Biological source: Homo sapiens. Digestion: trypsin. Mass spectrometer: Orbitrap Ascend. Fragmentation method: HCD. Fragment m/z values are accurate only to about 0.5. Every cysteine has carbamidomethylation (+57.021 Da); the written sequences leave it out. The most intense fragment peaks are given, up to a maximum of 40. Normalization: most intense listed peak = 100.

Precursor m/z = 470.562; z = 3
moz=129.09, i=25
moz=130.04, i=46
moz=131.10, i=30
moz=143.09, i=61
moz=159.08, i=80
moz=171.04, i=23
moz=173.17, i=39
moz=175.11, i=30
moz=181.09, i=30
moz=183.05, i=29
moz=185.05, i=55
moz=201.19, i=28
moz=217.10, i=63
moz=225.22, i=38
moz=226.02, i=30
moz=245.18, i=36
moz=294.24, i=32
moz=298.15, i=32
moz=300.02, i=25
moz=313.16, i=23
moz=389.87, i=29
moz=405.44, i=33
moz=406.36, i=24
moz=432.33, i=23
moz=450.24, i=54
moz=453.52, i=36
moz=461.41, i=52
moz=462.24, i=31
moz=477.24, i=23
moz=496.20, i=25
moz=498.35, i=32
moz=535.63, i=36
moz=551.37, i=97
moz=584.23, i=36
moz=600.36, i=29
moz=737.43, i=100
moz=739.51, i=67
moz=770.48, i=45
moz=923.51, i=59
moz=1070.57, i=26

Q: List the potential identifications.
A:
1) QNPFWWTHQR(+10.01): 99%

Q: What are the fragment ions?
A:
- 185.05: y1
- 313.16: y2
- 450.24: y3
- 551.37: y4
- 737.43: y5
- 923.51: y6
- 1070.57: y7
- 535.63: y7++
- 584.23: y8++
- 389.87: y8+++
- 432.33: y3-H2O
- 159.08: imm. W

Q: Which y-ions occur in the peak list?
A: y1, y2, y3, y4, y5, y6, y7 and y8.

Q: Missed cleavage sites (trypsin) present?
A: No.

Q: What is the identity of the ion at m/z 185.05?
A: Peak m/z 185.05 -> y1: the last residue (R), charge 1+.